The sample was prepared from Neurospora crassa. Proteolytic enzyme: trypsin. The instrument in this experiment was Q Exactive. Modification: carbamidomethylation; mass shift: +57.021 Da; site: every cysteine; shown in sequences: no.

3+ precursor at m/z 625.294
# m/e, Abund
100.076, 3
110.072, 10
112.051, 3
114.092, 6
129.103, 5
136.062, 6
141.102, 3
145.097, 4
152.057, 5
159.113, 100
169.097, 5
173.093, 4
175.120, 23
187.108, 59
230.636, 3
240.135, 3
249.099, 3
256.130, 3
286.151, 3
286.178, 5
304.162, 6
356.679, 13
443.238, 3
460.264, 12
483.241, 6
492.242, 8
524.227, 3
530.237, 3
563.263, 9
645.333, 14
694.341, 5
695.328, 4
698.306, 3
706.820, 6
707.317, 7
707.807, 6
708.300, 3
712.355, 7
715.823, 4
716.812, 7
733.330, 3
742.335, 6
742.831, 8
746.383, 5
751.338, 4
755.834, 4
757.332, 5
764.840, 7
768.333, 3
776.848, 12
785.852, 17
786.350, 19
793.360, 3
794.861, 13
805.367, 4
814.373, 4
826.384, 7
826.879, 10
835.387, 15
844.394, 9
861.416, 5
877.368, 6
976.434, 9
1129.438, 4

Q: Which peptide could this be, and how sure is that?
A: SVVSASSASDRDHDRER
Assignment confidence: very high

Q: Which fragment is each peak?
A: 110.072 (immonium H) | 159.113 (a2+) | 169.097 (b2-H2O+) | 175.120 (y1+) | 187.108 (b2+) | 230.636 (y3++) | 286.151 (y2-H2O+) | 286.178 (b3+) | 304.162 (y2+) | 356.679 (y5++) | 443.238 (y3-NH3+) | 460.264 (y3+) | 483.241 (y7-H2O++) | 492.242 (y7++) | 563.263 (y15+++) | 694.341 (y5-H2O+) | 695.328 (y5-NH3+) | 706.820 (y12-H2O++) | 707.317 (y12-NH3++) | 707.807 (b14++) | 712.355 (y5+) | 715.823 (y12++) | 742.335 (y13-H2O++) | 742.831 (y13-NH3++) | 751.338 (y13++) | 776.848 (b15-H2O++) | 786.350 (y14-NH3++) | 794.861 (y14++) | 835.387 (y15-H2O++) | 844.394 (y15++)